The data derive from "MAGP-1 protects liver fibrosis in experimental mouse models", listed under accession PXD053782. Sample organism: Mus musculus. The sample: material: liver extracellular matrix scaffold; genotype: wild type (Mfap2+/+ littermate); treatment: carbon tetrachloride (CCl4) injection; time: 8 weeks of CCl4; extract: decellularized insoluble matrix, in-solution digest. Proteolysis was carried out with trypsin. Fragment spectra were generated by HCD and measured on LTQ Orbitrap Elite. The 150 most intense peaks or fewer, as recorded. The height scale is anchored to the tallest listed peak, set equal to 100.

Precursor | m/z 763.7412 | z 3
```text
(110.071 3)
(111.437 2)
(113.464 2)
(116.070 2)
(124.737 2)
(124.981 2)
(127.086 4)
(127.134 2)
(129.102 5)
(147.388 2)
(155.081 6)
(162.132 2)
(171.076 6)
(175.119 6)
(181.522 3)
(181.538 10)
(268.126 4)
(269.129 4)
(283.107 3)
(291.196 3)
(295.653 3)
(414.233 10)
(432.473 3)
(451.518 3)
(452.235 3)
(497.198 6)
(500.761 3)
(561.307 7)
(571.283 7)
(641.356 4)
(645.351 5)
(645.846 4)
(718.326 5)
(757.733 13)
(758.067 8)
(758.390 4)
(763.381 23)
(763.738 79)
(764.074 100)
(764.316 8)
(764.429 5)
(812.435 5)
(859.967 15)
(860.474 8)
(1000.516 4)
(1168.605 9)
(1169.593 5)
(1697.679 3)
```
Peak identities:
y1: 175.119
y9^2+: 452.235
y10: 1000.516
y10^2+: 500.761
y12: 1168.605
y17^2+: 859.967
b4: 571.283
b9^2+: 561.307
b11^2+: 645.351
p-18^3+: 757.733
p^3+: 763.738
p-18^3+ iso1: 758.067
p^3+ iso1: 764.074
y17^2+ iso1: 860.474
Proposed peptides:
- [+27.9949]-RKEEPPSLRPAPPPISGGGYR (30%)
Neutral mass: 2288.202 Da